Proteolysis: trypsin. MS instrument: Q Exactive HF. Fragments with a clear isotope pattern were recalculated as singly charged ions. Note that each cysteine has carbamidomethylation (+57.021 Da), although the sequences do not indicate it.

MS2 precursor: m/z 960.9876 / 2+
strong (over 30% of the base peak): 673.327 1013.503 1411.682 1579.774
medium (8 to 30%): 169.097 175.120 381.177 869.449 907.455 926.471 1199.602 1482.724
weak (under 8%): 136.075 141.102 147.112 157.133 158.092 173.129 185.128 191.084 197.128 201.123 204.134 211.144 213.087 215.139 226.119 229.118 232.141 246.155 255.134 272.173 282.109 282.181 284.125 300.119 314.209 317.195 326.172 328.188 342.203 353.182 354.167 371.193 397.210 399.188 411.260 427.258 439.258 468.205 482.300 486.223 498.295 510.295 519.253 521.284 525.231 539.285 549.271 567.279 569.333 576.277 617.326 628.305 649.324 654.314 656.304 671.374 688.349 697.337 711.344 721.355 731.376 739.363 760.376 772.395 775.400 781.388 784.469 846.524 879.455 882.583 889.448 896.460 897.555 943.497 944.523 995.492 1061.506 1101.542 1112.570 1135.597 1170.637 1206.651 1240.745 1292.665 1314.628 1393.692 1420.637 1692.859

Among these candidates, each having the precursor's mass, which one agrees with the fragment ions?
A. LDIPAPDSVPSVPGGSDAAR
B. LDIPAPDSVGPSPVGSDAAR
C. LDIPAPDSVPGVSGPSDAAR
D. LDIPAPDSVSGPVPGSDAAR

LDIPAPDSVSGPVPGSDAAR, listed as D. Matching the b and y ions to the spectrum gives 17 for A, 18 for B, 17 for C and 21 for D.

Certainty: 0.99
Peak annotations: y1 = 175.120 | y2 = 246.155 | y3 = 317.195 | y5 = 519.253 | y6 = 576.277 | y7 = 673.327 | y8 = 772.395 | y9 = 869.449 | y10 = 926.471 | y11 = 1013.503 | y12 = 1112.570 | y13 = 1199.602 | y14 = 1314.628 | y15 = 1411.682 | y16 = 1482.724 | y17 = 1579.774 | y18 = 1692.859 | b2 = 229.118 | b3 = 342.203 | b4 = 439.258 | b5 = 510.295 | y1-NH3 = 158.092 | y7-NH3 = 656.304 | y15-H2O++ = 697.337 | y17-H2O++ = 781.388 | a2 = 201.123 | a3 = 314.209 | a4 = 411.260 | a5 = 482.300 | int(PA-CO) = 141.102 | int(PA) = 169.097 | int(PV) = 197.128 | int(IP) = 211.144 | int(PD) = 213.087 | int(PDS-H2O) = 282.109 | int(IPA) = 282.181 | int(APD) = 284.125 | int(PDS) = 300.119 | int(DIP) = 326.172 | int(PAPD) = 381.177 | int(DIPA) = 397.210 | int(PDSV) = 399.188 | int(PDSVS) = 486.223 | int(PAPDSV) = 567.279